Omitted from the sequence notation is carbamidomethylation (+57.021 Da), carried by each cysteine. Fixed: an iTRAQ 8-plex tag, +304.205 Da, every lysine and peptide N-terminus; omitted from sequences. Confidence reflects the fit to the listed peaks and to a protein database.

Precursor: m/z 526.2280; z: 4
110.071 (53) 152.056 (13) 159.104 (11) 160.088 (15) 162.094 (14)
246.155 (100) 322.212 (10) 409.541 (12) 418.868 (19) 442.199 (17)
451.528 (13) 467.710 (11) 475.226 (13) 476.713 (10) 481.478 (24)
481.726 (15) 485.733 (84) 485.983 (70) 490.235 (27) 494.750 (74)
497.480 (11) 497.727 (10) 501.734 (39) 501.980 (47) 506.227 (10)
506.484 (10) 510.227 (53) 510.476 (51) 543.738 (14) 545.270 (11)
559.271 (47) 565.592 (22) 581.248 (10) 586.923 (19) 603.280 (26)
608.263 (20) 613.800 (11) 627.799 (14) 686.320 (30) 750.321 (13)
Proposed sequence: RLS[Phospho]DDDEHM[Oxidation]QNDAR
Confidence in the match: almost certain
Lower-ranked matches: none
Formula: C72[13C]7H129N27[15N]O35PS | Error: -0.5 ppm | Intensity explained: 58% | Cleavages seen: 7 of 13 | Measured neutral mass: 2100.883 Da | Residues the ladder does not order: R1-D6, A13-R14
Marked peaks:
H immonium: 110.071
y(2): 246.155
b(3)-98^2+: 322.212
b(8)^3+: 451.528
y(4): 475.226
b(6)-98^2+: 494.750
parent-98^4+: 501.734
parent-98^4+ isotope: 501.980
parent-64^4+: 510.227
parent-64^4+ isotope: 510.476
b(6)^2+: 543.738
b(7)-98^2+: 559.271
b(11)^3+: 581.248
y(5): 603.280
b(7)^2+: 608.263
b(8)-98^2+: 627.799
y(6)-64: 686.320
y(6): 750.321

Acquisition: The sample analysed here came from Phaeodactylum tricornutum. Sample conditions: material: cells; fraction: fraction 2. For these measurements the instrument was LTQ Orbitrap Velos.